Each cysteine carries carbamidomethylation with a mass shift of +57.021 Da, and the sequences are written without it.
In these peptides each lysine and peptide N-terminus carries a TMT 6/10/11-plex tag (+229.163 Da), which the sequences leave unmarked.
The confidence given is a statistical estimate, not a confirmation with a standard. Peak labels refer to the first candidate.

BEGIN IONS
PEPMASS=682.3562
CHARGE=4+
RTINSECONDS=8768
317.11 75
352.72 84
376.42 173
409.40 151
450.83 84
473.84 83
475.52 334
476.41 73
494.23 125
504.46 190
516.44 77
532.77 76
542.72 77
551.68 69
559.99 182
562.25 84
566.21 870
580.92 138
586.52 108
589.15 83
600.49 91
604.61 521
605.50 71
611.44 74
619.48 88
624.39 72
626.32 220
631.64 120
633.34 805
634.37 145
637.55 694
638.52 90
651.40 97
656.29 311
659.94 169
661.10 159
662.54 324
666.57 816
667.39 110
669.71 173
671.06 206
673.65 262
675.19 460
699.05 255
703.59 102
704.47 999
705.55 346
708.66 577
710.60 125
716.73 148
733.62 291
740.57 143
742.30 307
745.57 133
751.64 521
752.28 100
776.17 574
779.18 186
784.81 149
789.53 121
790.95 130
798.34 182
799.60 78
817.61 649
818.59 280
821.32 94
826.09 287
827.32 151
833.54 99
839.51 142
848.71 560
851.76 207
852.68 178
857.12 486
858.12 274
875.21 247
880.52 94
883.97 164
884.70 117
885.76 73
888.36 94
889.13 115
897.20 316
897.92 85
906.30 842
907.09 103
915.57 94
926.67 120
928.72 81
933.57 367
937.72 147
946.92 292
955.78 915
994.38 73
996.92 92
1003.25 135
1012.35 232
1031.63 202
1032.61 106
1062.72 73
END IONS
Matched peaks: nothing assigned
Best match: no confident match
Observed mass: 2725.396 Da

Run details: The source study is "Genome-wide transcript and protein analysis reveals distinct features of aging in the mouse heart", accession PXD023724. Species: Mus musculus. Experimental condition: strain: Diversity Outbred; material: heart; mixed in run: 10 mice of ages 6, 12 and 18 months, both sexes. The peptides result from digestion with trypsin. Note that the data were acquired on Orbitrap Fusion with CID fragmentation. Expect fragment mass errors of up to 0.5 m/z.